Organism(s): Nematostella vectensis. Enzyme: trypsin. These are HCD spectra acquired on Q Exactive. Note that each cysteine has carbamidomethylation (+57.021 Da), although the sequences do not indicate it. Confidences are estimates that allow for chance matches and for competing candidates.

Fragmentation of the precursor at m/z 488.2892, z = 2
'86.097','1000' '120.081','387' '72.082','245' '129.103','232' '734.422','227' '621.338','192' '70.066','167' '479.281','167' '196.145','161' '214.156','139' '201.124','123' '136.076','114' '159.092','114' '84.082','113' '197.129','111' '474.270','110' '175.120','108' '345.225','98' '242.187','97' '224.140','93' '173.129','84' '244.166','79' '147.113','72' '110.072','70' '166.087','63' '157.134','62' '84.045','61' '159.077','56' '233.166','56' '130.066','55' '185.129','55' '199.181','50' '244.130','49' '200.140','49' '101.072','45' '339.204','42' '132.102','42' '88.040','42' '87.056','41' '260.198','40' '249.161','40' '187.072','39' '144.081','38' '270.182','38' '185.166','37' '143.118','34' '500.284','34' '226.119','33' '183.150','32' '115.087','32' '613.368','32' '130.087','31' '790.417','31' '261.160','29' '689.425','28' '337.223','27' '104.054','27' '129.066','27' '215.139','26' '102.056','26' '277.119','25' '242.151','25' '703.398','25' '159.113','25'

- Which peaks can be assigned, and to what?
  84.045 E-H2O immonium, 86.097 L/I immonium, 101.072 a1, 102.056 E immonium, 120.081 F immonium, 159.077 int. EG-CO, 175.120 y1, 187.072 int. EG, 214.156 a2, 224.140 b2-H2O, 233.166 int. IF-CO, 242.151 b2, 261.160 int. IF, 277.119 int. FE, 337.223 b3-H2O, 345.225 y3, 474.270 y4, 479.281 parent-H2O++, 621.338 y5, 734.422 y6

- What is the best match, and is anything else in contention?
  1) QIIFEGIR (confidence 99%)